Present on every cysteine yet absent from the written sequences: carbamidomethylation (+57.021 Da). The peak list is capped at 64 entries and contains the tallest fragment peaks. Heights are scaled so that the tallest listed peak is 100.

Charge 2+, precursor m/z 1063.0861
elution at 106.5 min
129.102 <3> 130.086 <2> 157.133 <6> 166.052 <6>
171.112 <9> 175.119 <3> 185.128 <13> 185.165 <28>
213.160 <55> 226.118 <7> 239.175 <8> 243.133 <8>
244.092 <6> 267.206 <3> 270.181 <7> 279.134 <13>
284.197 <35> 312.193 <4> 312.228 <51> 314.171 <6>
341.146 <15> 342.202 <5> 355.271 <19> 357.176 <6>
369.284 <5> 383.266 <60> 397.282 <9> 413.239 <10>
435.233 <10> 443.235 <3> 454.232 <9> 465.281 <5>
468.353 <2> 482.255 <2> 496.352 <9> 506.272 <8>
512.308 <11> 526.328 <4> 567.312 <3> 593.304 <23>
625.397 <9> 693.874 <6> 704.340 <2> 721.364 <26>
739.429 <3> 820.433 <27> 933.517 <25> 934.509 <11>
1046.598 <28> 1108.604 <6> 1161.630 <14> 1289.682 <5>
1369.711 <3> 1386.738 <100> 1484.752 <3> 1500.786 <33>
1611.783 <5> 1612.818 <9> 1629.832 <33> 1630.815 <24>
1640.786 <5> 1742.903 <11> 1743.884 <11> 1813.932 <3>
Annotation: internal-AI-CO 157.133 | internal-VA 171.112 | internal-AI 185.128 | a2 185.165 | b2 213.160 | internal-PQ 226.118 | internal-IE 243.133 | internal-EN 244.092 | y2 279.134 | internal-IVA 284.197 | b3 312.228 | internal-AIE 314.171 | internal-ENP 341.146 | internal-DII 342.202 | a4 355.271 | internal-IEN 357.176 | b4 383.266 | internal-IVAI 397.282 | internal-VAIE 413.239 | y3 435.233 | internal-QSAR 443.235 | internal-IENP 454.232 | a5 468.353 | b5 496.352 | y4 506.272 | internal-PQDII 567.312 | y5 593.304 | b6 625.397 | y12 2+ 693.874 | y6-NH3 704.340 | y6 721.364 | b7 739.429 | y7 820.433 | y8 933.517 | y9 1046.598 | y10 1161.630 | y11 1289.682 | y12-NH3 1369.711 | y12 1386.738 | y13 1500.786 | y14-NH3 1612.818 | y14 1629.832 | y15 1742.903 | y16 1813.932
Sequence: VIVAIENPQDIIVQSARPY 99%
Molecular formula: C96H157N25O29
Precursor error: -0.1 ppm
Explained intensity: 86%
Neutral mass: 2124.158 Da
Cleavage: one end was not made by the enzyme
Residues the ladder does not order: V1-I2, P18-Y19

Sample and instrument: Organism(s): Arabidopsis thaliana. The study looks for proteins that interact with the cellulose synthase complex in Arabidopsis. It uses GFP-Trap co-immunoprecipitation from seedlings expressing YFP-CESA6 as bait, with a plasma membrane marker, LTi6b-GFP, as the control, followed by LC-MS/MS. Experimental condition: material: seedlings; genotype: expressing LTi6b-GFP; treatment: control bait LTi6b-GFP; time: 10 days old; extract: GFP-Trap immunoprecipitation, on-bead trypsin digest. Digested with trypsin. Measured on Q Exactive (HCD).